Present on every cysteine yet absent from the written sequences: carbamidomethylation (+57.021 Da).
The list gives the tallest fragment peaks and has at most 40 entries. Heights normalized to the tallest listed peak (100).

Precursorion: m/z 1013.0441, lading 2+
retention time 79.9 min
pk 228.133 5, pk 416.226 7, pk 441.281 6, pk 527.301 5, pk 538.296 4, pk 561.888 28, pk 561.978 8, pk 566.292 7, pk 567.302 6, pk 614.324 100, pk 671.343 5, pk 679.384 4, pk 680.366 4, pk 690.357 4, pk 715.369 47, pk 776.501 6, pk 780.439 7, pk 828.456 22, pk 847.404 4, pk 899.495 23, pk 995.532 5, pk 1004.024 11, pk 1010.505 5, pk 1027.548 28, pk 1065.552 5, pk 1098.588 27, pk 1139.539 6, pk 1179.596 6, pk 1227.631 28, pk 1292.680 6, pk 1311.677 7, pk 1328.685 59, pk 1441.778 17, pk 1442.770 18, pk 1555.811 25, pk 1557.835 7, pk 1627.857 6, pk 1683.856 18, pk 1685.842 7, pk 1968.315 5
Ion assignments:
b3: 228.133
y4: 416.226
b7-NH3: 566.292
y6: 614.324
b8-NH3: 679.384
y7: 715.369
y8: 828.456
y9: 899.495
precursor-NH3++: 1004.024
y10: 1027.548
y11: 1098.588
b13-NH3: 1179.596
y12: 1227.631
b14-NH3: 1292.680
y13: 1328.685
y14: 1441.778
y14 13C: 1442.770
y15: 1555.811
y17: 1683.856
Top candidate: GLGLGANLTEAQALTPTGPSR as its M+1 isotope
Confidence in the match: 90%
PTMs: none; Chemical formula: C86H146N26O30; Stretches of unproven order: G1-G3, G5-A6, P16-T17, G18-R21

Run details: Species: Homo sapiens. Sample conditions: strain: NB4; material: cells; medium: RPMI-1640; method: label-free nanoLC-MS/MS, Q Exactive, Top10 HCD. The protein sample was treated with trypsin for digestion. Fragmented by HCD.